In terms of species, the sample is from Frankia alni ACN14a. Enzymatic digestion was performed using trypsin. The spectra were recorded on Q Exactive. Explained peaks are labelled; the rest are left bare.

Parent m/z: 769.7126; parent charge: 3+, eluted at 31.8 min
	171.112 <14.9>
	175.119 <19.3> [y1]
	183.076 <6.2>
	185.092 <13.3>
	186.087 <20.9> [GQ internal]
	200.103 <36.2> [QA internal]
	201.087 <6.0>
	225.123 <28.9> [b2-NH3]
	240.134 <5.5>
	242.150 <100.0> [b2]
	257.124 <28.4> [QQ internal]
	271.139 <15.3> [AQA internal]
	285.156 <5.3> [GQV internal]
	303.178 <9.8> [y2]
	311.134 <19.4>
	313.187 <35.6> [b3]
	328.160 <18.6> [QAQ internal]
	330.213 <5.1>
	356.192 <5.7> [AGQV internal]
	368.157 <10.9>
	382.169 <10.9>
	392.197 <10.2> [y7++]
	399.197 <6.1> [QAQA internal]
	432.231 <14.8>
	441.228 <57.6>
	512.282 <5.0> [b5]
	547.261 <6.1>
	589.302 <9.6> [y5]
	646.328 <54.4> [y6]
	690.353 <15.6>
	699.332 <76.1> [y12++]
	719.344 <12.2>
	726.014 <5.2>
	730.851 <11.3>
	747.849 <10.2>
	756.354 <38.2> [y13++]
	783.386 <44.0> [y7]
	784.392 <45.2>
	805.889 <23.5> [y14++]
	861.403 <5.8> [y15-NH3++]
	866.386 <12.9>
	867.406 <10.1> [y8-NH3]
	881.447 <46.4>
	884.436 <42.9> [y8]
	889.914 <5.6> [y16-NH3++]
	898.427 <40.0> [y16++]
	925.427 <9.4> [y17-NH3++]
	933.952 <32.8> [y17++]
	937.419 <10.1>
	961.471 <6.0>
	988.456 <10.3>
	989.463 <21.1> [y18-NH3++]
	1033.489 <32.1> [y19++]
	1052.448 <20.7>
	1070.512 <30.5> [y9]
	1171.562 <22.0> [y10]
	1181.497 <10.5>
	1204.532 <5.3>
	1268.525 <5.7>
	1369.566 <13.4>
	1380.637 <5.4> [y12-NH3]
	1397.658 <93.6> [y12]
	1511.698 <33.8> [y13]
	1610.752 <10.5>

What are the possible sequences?
IQAQAGQVNPETWTHGSAQQR, almost certain
Another precursor seems to contribute: AVTSEDAM(+15.99)TADWAR, charge 2, m/z 770.34; its peaks: b2 171.112, y4 547.261, y6 719.344, y7 866.386, y8 937.419, y9 1052.448, y10 1181.497, y11 1268.525, y12 1369.566